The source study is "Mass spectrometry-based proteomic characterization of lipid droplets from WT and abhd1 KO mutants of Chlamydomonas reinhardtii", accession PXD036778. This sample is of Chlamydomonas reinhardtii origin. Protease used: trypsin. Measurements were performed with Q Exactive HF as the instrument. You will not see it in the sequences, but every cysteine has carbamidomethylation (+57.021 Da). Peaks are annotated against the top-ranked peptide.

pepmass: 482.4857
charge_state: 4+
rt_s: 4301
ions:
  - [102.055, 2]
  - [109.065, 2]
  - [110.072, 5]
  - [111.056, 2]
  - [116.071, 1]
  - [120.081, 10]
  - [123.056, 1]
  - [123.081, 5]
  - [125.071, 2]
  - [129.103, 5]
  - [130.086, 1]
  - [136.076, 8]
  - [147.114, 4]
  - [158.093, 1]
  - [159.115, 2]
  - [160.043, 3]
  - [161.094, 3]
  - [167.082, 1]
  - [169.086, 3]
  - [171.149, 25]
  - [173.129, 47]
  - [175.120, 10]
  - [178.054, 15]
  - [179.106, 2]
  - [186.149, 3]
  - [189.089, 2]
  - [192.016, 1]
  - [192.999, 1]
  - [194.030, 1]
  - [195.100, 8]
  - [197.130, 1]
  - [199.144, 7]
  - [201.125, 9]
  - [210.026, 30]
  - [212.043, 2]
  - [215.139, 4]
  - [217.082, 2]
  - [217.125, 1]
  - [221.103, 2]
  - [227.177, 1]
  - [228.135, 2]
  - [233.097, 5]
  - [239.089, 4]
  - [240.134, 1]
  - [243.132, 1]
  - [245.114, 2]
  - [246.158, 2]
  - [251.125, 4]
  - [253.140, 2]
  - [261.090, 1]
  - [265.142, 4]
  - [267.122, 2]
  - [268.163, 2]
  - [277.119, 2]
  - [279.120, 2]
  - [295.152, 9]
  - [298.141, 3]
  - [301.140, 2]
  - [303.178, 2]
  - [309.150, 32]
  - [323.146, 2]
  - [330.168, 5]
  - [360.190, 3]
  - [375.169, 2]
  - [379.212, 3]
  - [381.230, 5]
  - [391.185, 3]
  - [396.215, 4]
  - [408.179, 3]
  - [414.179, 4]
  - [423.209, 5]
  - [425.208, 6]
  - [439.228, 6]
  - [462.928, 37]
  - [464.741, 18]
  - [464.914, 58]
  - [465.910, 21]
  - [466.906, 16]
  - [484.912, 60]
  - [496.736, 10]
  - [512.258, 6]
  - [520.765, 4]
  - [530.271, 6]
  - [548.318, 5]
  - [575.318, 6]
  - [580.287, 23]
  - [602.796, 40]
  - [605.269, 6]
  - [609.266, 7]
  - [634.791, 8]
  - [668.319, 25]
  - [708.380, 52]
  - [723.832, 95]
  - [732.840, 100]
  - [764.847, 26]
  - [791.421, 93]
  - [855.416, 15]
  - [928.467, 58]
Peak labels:
y(11)-CH4SO^2+	732.840
y(6)-CH4SO	791.421
y(5)	708.380
y(9)-CH4SO^2+	602.796
y(11)^2+	764.847
a(2)	171.149
y(4)	580.287
y(7)-CH4SO^2+	464.741
y(6)	855.416
immonium F	120.081
y(7)^2+	496.736
y(1)	175.120
y(9)^2+	634.791
immonium Y	136.076
b(2)	199.144
immonium H	110.072
b(3)-H2O	268.163
y(2)	303.178
immonium E	102.055
y(1)-NH3	158.093
Peptide call: VVSIEMFEHM(ox)KNYQR
Estimated probability: 0.99
Modifications: oxidation on M10 | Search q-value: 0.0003 | Protein match: Uncharacterized protein (CHLRE_09g398700v5, A0A2K3DCZ6) | Residues: 212-226 | Measured neutral mass: 1925.914 Da | Residues the ladder does not order: S3-I4, E5-M6, F7-E8, N12-Y13